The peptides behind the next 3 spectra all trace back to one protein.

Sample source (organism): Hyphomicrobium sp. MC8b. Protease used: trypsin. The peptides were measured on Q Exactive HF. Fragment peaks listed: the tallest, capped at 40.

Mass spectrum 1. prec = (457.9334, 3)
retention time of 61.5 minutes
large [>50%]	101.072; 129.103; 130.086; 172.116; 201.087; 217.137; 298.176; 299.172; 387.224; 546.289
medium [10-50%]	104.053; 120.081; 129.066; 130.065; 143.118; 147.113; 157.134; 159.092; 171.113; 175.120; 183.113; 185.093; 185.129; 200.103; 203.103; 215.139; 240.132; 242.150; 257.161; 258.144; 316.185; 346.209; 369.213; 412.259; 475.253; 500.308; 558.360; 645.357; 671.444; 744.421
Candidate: TTLALQVVAEAQK
Confidence in the match: almost certain
Lower-ranked matches: none found
Ion assignments: {"101.072": "immonium Q", "129.103": "y1-H2O+", "130.086": "y1-NH3+", "143.118": "internal VA-CO", "147.113": "y1+", "157.134": "internal LA-CO", "171.113": "internal VA", "185.093": "b2-H2O+", "185.129": "internal LA", "200.103": "internal AQ", "201.087": "internal AE", "203.103": "b2+", "215.139": "internal TL", "242.150": "internal LQ", "257.161": "y2-H2O+", "258.144": "y2-NH3+", "298.176": "b3-H2O+", "316.185": "b3+", "346.209": "y3+", "369.213": "b4-H2O+", "387.224": "b4+", "475.253": "y4+", "500.308": "b5+", "546.289": "y5+", "645.357": "y6+", "744.421": "y7+"}

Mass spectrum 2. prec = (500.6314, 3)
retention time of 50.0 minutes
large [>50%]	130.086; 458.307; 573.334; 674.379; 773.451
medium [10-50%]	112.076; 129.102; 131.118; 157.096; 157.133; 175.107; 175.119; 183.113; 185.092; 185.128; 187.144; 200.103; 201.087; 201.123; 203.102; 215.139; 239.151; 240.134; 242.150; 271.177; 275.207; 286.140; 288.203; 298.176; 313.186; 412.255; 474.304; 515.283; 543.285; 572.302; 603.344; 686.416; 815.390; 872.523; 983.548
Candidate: TTLALQVVAEAQKK
Confidence in the match: almost certain
Lower-ranked matches: none found
Ion assignments: {"129.102": "y1-H2O+", "130.086": "y1-NH3+", "175.107": "a2+", "185.092": "b2-H2O+", "203.102": "b2+", "275.207": "y2+", "298.176": "b3-H2O+", "313.186": "internal ALQ", "412.255": "internal ALQV", "474.304": "y4+", "603.344": "y5+", "674.379": "y6+", "773.451": "y7+", "872.523": "y8+", "983.548": "y9-NH3+"}

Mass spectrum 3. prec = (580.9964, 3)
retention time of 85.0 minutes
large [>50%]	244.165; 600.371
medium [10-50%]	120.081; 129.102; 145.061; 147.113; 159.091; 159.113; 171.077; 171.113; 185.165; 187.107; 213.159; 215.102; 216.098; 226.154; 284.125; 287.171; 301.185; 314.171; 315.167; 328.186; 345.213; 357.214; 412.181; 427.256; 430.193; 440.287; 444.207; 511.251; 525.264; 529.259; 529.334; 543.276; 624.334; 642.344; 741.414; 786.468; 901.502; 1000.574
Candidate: SGAVDVLVVDSVAALTPK
Confidence in the match: almost certain
Lower-ranked matches: none found
Ion assignments: {"129.102": "y1-H2O+", "145.061": "b2+", "147.113": "y1+", "159.113": "internal SV-CO", "171.113": "internal AV", "185.165": "internal VL-CO", "187.107": "internal SV", "213.159": "internal VL", "215.102": "internal VD", "216.098": "b3+", "226.154": "y2-H2O+", "244.165": "y2+", "287.171": "a4+", "314.171": "internal VDV", "315.167": "b4+", "328.186": "y3-NH3+", "345.213": "y3+", "357.214": "internal AALT", "412.181": "b5-H2O+", "427.256": "internal VDVL", "430.193": "b5+", "440.287": "y4-H2O+", "511.251": "b6-H2O+", "529.259": "b6+", "529.334": "y5+", "600.371": "y6+", "624.334": "b7-H2O+", "642.344": "b7+", "741.414": "b8+", "786.468": "y8+", "901.502": "y9+", "1000.574": "y10+"}

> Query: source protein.
Protein RecA (recA, A0A1I7N369, Hyphomicrobium facile).

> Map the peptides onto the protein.
TTLALQVVAEAQK (83-95), TTLALQVVAEAQKK (83-96), SGAVDVLVVDSVAALTPK (145-162).

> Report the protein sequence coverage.
Of the 378 residues in the protein, the peptides cover 32, or 8%.